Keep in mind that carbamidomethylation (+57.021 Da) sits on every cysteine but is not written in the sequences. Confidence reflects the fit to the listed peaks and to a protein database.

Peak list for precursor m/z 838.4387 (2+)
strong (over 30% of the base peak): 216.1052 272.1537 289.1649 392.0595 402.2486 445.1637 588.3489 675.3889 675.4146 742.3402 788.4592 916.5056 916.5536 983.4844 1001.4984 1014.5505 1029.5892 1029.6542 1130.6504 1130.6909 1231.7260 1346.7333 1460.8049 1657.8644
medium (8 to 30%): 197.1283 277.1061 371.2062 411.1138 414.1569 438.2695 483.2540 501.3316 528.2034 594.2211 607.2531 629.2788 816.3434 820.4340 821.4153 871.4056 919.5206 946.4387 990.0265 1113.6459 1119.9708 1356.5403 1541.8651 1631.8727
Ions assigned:
- y2 +NR, 289.1649
- y3 +L, 402.2486
- y5 +SV, 588.3489
- y6 +S, 675.3889
- y7 +L, 788.4592
- y8 +Q, 916.5056
- y9 +L, 1029.5892
- y10 +T, 1130.6504
- y12 +DT, 1346.7333
- b4, 445.1637
- b9, 1001.4984
- y10-NH3, 1113.6459
- b5-H2O, 528.2034
- b7-H2O, 742.3402
- b9-H2O, 983.4844
Rank 1: TNNDTTLQLSSVLNR (almost certain)
PTMs: none | Precursor error: +5.5 ppm | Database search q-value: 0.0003 | Protein: Nitrogen regulatory protein (ptsN, P69829) | Species: Escherichia coli | Order taken from the database: T1-N3, S11-V12, N14-R15

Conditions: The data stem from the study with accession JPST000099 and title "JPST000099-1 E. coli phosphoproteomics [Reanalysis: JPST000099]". Biological source: Escherichia coli. The sample: extract: phosphopeptide enrichment. The proteins were cleaved with trypsin. MS used: TripleTOF 5600.